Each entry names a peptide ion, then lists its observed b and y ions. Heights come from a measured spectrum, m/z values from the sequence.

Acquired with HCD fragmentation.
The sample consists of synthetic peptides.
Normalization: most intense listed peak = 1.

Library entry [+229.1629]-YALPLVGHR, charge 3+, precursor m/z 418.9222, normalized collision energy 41
464.27, 1.00 (b2)
577.35, 0.62 (b3)
393.23, 0.55 (b1)
468.27, 0.34 (y4)
175.12, 0.33 (y1)
369.20, 0.25 (y3)
581.35, 0.15 (y5)
678.40, 0.09 (y6)
312.18, 0.05 (y2)
185.10, 0.02 (y3^2)
787.49, 0.02 (b5)
156.59, 0.01 (y2^2)
674.41, 0.01 (b4)

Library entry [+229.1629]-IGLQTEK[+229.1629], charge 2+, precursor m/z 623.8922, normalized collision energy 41
376.28, 1.00 (y1)
343.25, 0.62 (b1)
400.28, 0.59 (b2)
606.37, 0.57 (y3)
904.53, 0.53 (y6)
513.36, 0.42 (b3)
641.42, 0.38 (b4)
505.32, 0.33 (y2)
734.42, 0.33 (y4)
871.51, 0.16 (b6)
742.47, 0.12 (b5)
847.51, 0.11 (y5)

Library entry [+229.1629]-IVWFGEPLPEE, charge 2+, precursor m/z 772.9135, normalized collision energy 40
374.16, 1.00 (y3)
442.32, 0.91 (b2)
343.25, 0.74 (b1)
628.40, 0.55 (b3)
961.53, 0.52 (b6)
832.49, 0.39 (b5)
775.47, 0.31 (b4)
277.10, 0.14 (y2)
1058.59, 0.11 (b7)
148.06, 0.04 (y1)
1171.67, 0.04 (b8)
487.24, 0.02 (y4)

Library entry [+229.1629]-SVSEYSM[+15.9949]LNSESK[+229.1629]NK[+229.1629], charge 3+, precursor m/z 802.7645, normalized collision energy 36
632.35, 1.00 (b4)
467.81, 0.86 (y4^2)
317.20, 0.71 (b1)
416.27, 0.71 (b2)
795.41, 0.57 (b5)
882.44, 0.57 (b6)
376.28, 0.43 (y1)
490.32, 0.43 (y2)
575.85, 0.43 (y6^2)
632.87, 0.43 (y7^2)
689.41, 0.43 (y8^2)
934.61, 0.43 (y4)
1150.68, 0.43 (y6)
503.30, 0.29 (b3)
532.33, 0.29 (y5^2)
1264.73, 0.29 (y7)
424.29, 0.14 (y3^2)
1029.48, 0.14 (b7)
1063.65, 0.14 (y5)

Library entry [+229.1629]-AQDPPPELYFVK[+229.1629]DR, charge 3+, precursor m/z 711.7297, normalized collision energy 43
544.29, 1.00 (b3)
175.12, 0.26 (y1)
429.27, 0.22 (b2)
301.21, 0.21 (b1)
641.35, 0.14 (b4)
746.92, 0.12 (y10^2)
698.40, 0.11 (y9^2)
1395.78, 0.05 (y9)
585.35, 0.04 (y7^2)
893.54, 0.04 (y5)
1056.60, 0.04 (y6)
647.40, 0.03 (y3)
746.47, 0.03 (y4)
795.45, 0.03 (y11^2)
1169.69, 0.03 (y7)
290.15, 0.02 (y2)
447.27, 0.02 (y5^2)
528.81, 0.02 (y6^2)
964.49, 0.02 (b7)
1492.84, 0.02 (y10)

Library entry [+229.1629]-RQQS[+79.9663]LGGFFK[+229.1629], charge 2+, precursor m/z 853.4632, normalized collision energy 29
376.28, 1.00 (y1)
386.27, 0.69 (b1)
897.54, 0.69 (y6)
784.46, 0.65 (y5)
523.34, 0.44 (y2)
642.39, 0.35 (b3)
727.43, 0.33 (y4)
514.33, 0.17 (b2)
670.41, 0.10 (y3)